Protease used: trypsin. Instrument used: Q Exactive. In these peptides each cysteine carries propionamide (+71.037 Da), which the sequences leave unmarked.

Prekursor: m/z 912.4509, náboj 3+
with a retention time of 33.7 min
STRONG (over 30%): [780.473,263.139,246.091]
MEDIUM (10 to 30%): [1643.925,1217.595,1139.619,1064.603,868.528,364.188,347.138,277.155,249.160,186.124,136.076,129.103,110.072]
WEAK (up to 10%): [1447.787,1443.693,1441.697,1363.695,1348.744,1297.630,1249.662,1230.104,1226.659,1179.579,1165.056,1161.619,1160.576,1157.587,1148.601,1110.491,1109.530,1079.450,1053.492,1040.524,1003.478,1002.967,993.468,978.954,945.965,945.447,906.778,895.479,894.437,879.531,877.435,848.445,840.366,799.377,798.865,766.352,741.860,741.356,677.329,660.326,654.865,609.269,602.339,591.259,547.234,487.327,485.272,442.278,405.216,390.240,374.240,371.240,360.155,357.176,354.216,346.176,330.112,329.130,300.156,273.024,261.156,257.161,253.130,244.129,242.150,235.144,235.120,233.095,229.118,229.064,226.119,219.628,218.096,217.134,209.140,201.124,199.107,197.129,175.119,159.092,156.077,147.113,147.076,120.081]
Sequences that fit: {"IYIQNVDHCNTHSPFDPQIAPVR": 0.99}
Modifications: only the fixed ones | Molecular formula: C121H183N35O36S | Calculated mass: 2734.3286 Da | Bond coverage: 12 of 22 | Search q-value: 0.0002 | Measured neutral mass: 2734.331 Da | Order not shown by the fragments: I1-Y2, N5-V6, H8-T11, P14-D16, P17-I19, P21-V22
Ion assignments: 780.473 (y7), 277.155 (b2), 249.160 (a2), 186.124 (y3 2+), 1139.619 (y10), 136.076 (imm Y), 110.072 (imm H), 1226.659 (y11), 175.119 (y1), 257.161 (y2-NH3), 120.081 (imm F), 442.278 (y4), 798.865 (b13 2+), 371.240 (y3), 1109.530 (y19 2+), 1230.104 (y21 2+), 1165.056 (y20-NH3 2+), 354.216 (y3-NH3), 906.778 (p-NH3 3+), 1002.967 (y17 2+), 945.447 (y16 2+), 405.216 (int. YIQ), 360.155 (int. PFD), 1363.695 (y12), 390.240 (b3)